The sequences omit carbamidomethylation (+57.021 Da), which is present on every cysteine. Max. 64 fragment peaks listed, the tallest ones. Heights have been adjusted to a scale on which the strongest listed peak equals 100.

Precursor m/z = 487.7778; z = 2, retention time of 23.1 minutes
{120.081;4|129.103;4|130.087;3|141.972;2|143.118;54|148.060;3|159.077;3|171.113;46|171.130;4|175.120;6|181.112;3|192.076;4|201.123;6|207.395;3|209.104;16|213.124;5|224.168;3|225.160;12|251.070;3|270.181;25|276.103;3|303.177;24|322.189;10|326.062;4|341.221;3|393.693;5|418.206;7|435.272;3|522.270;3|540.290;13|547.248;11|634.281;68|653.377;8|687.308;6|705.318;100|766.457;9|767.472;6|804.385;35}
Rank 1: AHILPPNGR
Conf.: strong
Runners-up: -
Modifications: none; Molecular formula: C43H71N15O11; Calculated monoisotopic mass: 973.5457 Da; Precursor mass error: -4.8 ppm; Matched intensity: 13%; Neutral mass: 973.541 Da; Order not fixed by the main ion series: A1-H2, P5-G8
Matched peaks:
175.120: y1 +R
540.290: y5
653.377: y6 +L
766.457: y7 +I
209.104: b2 +AH
322.189: b3 +I
435.272: b4 +L
181.112: a2

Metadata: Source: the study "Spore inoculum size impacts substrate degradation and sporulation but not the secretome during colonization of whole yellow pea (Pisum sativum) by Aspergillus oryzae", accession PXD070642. The study's record names Lathyrus oleraceus and Aspergillus oryzae RIB40. Conditions of this sample: material: aqueous extract of colonized pea; time: 7 days; medium: whole yellow pea (solid-state fermentation). Enzyme used for proteolysis: trypsin. Mass spectrometer used: Orbitrap Exploris 480.